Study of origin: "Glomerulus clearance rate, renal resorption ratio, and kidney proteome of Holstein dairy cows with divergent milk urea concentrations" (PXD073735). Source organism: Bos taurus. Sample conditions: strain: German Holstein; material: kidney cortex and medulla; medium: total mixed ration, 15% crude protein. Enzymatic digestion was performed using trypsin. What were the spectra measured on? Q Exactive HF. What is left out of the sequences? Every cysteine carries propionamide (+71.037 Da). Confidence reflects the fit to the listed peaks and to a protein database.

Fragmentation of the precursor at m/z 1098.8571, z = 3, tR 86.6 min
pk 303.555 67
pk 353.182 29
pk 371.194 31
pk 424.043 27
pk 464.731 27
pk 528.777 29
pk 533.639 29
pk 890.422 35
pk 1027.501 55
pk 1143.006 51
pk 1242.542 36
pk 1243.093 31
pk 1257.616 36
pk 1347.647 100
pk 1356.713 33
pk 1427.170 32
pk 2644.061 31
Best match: ELQAGTPLSLFGDTYESQ[Deamidated]VMVHGQGSSEGLR
Confidence: 0.75
Ion assignments: 353.182 -> y7++, 371.194 -> b3, 890.422 -> y9, 1027.501 -> y10, 1143.006 -> y21++, 1243.093 -> y23++, 1257.616 -> y12, 1427.170 -> y27++